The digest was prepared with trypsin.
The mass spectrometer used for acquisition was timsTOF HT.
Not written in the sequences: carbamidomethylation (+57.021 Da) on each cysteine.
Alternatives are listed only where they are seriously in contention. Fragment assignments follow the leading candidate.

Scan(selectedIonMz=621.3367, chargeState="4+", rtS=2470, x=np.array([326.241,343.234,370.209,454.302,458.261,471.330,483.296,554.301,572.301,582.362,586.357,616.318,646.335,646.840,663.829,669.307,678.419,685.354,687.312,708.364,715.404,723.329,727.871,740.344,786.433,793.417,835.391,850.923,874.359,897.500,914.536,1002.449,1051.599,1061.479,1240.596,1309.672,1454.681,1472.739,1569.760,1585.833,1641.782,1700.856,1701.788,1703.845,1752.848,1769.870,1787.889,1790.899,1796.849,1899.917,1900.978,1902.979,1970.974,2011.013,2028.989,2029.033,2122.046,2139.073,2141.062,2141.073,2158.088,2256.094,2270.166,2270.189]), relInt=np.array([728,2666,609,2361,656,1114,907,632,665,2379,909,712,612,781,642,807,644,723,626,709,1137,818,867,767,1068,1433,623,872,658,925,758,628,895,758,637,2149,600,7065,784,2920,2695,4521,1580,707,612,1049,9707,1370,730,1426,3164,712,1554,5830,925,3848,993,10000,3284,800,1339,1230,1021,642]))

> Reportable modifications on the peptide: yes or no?
None to report.

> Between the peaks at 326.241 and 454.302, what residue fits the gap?
The observed gap, 128.061, agrees with the residue mass of glutamine (Q), 128.059.

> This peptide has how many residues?
Number of residues: 21.

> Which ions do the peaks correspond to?
b3	326.241
y3	343.234
internal LQQ	370.209
b4	454.302
y4	458.261
internal LLQQ	483.296
b5	582.362
y5	586.357
y11-H2O++	646.335
y11-NH3++	646.840
b6-NH3	678.419
y6	715.404
y12-H2O++	727.871
y7	786.433
y13++	793.417
y14++	850.923
b8	897.500
y8	914.536
y9	1051.599
y11	1309.672
y12	1472.739
y13	1585.833
y14	1700.856
y15-H2O	1769.870
y15	1787.889
y16	1900.978
y17-H2O	2011.013
y17	2029.033
b18-H2O	2122.046
y18-H2O	2139.073
y19	2270.166

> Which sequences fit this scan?
  VLLQQISDLYEEHKAEKDPVK: almost certain, 99%